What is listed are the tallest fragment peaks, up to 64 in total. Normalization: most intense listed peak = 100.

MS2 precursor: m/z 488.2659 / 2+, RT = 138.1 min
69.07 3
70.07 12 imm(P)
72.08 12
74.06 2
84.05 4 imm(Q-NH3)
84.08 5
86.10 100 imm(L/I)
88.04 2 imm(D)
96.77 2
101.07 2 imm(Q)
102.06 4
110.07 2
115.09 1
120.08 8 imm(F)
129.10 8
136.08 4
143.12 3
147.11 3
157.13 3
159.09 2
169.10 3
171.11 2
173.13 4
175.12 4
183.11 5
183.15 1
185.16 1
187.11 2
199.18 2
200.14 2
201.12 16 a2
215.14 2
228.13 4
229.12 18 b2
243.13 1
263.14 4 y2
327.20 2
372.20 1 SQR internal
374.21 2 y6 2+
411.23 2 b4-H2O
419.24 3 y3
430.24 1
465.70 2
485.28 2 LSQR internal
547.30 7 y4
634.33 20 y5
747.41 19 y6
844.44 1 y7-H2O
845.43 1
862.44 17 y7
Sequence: IDLSQRPF
Confidence: 0.99
Modifications: none
Molecular formula: C44H70N12O13
Calculated mass: 974.5185 Da
Share of listed intensity explained: 71%
Bond coverage: 6 of 7
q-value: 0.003
Termini: one end was not made by the enzyme
Residues the ladder does not order: P7-F8

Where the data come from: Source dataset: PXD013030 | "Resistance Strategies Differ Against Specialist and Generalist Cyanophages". The sample: organism: Synechococcus; treatment: cyanophage infection. Enzymatic digestion was performed using trypsin. Instrument: Q Exactive; fragmentation: HCD.